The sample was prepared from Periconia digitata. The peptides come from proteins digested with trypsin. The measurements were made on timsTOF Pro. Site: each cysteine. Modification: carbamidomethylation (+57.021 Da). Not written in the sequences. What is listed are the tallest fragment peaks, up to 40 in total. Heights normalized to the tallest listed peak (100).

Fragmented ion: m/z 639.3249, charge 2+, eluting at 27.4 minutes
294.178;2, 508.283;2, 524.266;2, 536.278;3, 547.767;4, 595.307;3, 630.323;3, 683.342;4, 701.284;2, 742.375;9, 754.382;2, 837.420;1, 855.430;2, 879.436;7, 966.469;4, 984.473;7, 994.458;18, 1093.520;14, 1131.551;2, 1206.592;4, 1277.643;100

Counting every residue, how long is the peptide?
Peptide length = 11 residues.

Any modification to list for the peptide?
No modifications to list.

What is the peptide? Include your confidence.
ALVDHFATEFK
Reliability: confident
Lower-ranked matches: nothing close

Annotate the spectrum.
294.178 is y2 | 524.266 is y4 | 595.307 is y5 | 742.375 is y6 | 879.436 is y7 | 994.458 is y8 | 1093.520 is y9 | 1206.592 is y10 | 536.278 is b5 | 683.342 is b6 | 754.382 is b7 | 855.430 is b8 | 984.473 is b9 | 1131.551 is b10 | 837.420 is b8-H2O | 966.469 is b9-H2O | 508.283 is a5 | 630.323 is p-H2O^2 | 1277.643 is p